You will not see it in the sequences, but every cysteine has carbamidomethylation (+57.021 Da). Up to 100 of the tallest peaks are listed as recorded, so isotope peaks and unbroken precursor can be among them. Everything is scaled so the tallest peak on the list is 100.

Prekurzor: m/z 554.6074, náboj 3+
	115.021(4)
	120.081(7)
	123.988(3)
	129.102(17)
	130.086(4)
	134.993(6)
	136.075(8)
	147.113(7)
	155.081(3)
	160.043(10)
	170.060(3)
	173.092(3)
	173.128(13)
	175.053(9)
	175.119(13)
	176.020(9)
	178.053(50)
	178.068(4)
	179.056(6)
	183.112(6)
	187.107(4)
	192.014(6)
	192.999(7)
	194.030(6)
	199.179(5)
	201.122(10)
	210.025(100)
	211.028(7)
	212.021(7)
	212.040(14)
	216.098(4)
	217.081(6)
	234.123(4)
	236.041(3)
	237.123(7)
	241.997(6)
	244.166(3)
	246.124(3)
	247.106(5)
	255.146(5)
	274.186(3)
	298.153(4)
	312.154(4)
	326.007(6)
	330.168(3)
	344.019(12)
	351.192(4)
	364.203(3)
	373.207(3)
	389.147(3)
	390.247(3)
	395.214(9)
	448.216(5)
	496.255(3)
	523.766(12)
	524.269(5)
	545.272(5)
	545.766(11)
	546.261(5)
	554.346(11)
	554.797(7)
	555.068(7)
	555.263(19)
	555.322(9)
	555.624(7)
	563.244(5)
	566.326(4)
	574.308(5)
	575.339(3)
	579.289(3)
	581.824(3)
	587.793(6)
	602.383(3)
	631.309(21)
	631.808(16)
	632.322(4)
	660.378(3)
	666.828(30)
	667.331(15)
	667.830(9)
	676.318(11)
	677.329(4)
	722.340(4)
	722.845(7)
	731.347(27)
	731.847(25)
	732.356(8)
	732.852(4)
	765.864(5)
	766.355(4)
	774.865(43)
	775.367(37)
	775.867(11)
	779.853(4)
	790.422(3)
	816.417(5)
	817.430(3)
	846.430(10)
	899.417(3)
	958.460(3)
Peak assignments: y14 2+ = 774.865; y14 2+ M+1 = 775.367; y12 2+ = 666.828; y13 2+ = 731.347; y13 2+ M+1 = 731.847; y11 2+ = 631.309; y11 2+ M+1 = 631.808; y12 2+ M+1 = 667.331; y1 = 175.119; a2 = 173.128; y9 2+ = 523.766; y14 2+ M+2 = 775.867; b2 = 201.122; y12 2+ M+2 = 667.830; y6 2+ = 395.214; y13-H2O 2+ M+1 = 722.845; b2-H2O = 183.112; y10 2+ = 587.793; y9 2+ M+1 = 524.269; y14-H2O 2+ = 765.864; y13-H2O 2+ = 722.340; b3-H2O = 312.154; y14-NH3 2+ = 766.355; y5 = 660.378; b3 = 330.168; y8-NH3 = 958.460
First choice: LSEASQAADESERIR - very strong, 99%
Modifications: none
Chemical formula: C66H112N22O28
Error: -0.8 ppm
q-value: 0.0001
Precursor neutral mass: 1660.800 Da

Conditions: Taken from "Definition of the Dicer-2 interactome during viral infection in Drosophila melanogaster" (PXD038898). Derived from Drosophila melanogaster. The study maps in vivo protein partners of Dicer-2 in adult fruit flies by anti-GFP immunoprecipitation and mass spectrometry. Dicer-2 null flies complemented with wild-type, helicase-mutant or RNase III-mutant GFP::Dicer-2 were compared with control lines (wild-type and GFP-expressing) after mock (TRIS) or Drosophila C virus injection, in triplicate. Experimental condition: material: whole adult flies; extract: anti-GFP immunoprecipitate. Proteolysis: trypsin. Recorded on Q Exactive.